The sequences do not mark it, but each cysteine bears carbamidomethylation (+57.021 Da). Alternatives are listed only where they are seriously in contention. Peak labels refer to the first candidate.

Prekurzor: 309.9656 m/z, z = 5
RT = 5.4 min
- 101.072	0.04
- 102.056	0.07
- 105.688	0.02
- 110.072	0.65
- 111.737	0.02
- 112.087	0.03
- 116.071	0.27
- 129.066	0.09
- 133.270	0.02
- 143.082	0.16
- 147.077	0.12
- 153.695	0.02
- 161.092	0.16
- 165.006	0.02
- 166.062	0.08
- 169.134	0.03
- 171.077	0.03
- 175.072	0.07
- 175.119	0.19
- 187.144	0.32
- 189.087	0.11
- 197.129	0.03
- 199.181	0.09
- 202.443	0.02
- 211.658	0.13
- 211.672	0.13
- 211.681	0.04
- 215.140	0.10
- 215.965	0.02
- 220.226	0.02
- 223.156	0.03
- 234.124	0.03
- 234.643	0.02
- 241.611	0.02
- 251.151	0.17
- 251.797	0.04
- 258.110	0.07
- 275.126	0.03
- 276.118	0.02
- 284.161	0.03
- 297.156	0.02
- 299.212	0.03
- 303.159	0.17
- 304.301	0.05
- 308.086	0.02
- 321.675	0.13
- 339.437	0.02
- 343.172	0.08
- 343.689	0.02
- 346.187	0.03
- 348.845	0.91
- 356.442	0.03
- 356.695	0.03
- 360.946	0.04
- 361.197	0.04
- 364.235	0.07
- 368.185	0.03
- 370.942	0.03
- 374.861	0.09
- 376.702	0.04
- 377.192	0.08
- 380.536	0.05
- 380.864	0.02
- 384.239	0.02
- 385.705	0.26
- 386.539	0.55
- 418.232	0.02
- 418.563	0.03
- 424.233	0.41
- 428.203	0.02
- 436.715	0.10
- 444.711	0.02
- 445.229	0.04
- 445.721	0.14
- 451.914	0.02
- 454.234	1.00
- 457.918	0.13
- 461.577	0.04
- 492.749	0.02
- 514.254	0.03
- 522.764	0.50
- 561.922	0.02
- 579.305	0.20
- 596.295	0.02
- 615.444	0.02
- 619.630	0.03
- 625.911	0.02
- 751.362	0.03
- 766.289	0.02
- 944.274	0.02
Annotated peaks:
175.119: y1 +R
234.643: y3++ +HR
321.675: y5++ +SS
385.705: y6++ +Q
454.234: y7++ +H
303.159: y7+++
522.764: y8++ +H
348.845: y8+++
579.305: y9++ +L
386.539: y9+++
424.233: y10+++ +L
457.918: y11+++ +T
175.072: b2 +SS
276.118: b3 +T
376.702: y6-H2O++
377.192: y6-NH3++
445.229: y7-H2O++
445.721: y7-NH3++
514.254: y8-NH3++
258.110: b3-H2O
147.077: a2
161.092: internal ST-CO
171.077: internal ST-H2O
187.144: internal TL-CO
189.087: internal ST
197.129: internal TL-H2O
215.140: internal TL
223.156: internal LH-CO
251.151: internal LH
275.126: internal HH
364.235: internal LLH
101.072: immonium Q
110.072: immonium H
112.087: immonium R-NH3
Match: SSTLLHHQSSHRR (very high)
Formula: C63H104N26O20
Monoisotopic mass: 1544.7920 Da
Mass error: -0.3 ppm
Cleavages seen: 9 of 12
Precursor neutral mass: 1544.792 Da

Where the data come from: The sample under study is from Homo sapiens. The sample: strain: U2OS; material: cells; method: Q Exactive HF; fraction: F6. The proteins were cleaved with trypsin. Peptides were fragmented with HCD.